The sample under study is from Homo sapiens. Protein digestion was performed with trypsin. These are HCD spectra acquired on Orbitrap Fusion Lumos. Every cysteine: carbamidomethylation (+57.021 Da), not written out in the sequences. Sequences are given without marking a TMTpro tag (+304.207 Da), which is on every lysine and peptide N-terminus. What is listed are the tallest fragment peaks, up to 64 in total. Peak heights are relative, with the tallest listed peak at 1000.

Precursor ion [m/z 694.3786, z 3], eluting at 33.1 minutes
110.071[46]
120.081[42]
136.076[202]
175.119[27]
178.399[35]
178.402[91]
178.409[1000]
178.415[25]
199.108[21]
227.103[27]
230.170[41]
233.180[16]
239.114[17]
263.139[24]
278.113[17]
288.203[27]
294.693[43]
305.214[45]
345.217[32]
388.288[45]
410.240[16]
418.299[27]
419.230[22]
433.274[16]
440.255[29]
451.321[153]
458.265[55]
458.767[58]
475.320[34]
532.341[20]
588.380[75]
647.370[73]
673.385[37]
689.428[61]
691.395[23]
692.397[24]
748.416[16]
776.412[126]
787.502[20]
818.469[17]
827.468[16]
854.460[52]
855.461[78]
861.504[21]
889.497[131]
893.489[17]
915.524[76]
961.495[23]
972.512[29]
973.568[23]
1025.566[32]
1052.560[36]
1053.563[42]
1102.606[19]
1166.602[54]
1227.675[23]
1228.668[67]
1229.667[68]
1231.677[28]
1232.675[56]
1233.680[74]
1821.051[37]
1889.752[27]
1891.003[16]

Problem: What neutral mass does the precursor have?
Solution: 2080.114 Da, i.e. (m/z − 1.00728) × 3.

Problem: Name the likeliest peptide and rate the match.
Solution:
#1 GIGDELYNPETHK (prob. 0.99)

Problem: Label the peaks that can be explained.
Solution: 110.071 is H immonium | 136.076 is Y immonium | 294.693 is y2++ | 305.214 is tag ion | 345.217 is y3++ | 451.321 is y1 | 458.265 is y5++ | 458.767 is y5++ M+1 | 475.320 is b2 | 532.341 is b3 | 588.380 is y2 | 647.370 is b4 | 689.428 is y3 | 748.416 is a5 | 776.412 is b5 | 818.469 is y4 | 861.504 is a6 | 889.497 is b6 | 915.524 is y5 | 1052.560 is b7 | 1053.563 is b7 M+1 | 1166.602 is b8

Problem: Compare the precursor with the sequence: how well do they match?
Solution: Calculated m/z: 694.3768; error: +2.6 ppm.

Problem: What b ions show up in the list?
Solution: b2, b3, b4, b5, b6, b7 and b8.

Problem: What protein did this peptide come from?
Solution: Polyamine-transporting ATPase 13A3 (ATP13A3, Q9H7F0), residues 343 to 355.

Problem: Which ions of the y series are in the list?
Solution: y1, y2, y3, y4 and y5.